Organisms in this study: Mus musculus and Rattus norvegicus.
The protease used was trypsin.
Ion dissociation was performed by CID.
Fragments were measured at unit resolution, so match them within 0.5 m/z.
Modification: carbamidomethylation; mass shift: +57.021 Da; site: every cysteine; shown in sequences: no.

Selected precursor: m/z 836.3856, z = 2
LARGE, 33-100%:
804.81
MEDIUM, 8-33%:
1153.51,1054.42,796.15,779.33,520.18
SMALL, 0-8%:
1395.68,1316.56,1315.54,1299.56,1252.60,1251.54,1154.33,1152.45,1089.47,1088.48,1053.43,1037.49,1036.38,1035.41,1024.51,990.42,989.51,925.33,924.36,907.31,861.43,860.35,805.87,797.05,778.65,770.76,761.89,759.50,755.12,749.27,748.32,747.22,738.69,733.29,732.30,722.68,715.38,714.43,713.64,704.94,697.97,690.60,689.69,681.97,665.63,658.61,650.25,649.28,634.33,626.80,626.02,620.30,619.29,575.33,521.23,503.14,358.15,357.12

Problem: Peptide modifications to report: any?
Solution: Yes, this peptide has oxidation on M12.

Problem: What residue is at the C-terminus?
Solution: K = lysine.

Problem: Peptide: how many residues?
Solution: 13 amino acid residues.

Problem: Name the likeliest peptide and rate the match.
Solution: DLQYVEKMENQM[+15.9949]K, 0.85 or DLQYVEKM[+15.9949]ENQMK, 0.15

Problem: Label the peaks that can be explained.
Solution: 796.15 = y6+; 924.36 = y7+; 1053.43 = y8+; 1152.45 = y9+; 357.12 = b3+; 520.18 = b4+; 619.29 = b5+; 748.32 = b6+; 649.28 = y10-H2O++; 989.51 = b8-H2O+; 990.42 = b8-NH3+; 779.33 = y12++ or y6-NH3+; 797.05 = y6+ isotope

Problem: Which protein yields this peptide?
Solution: Noelin (Olfm1, O88998, Mus musculus), residues 118 to 130; number of other genes with the same peptide: 1.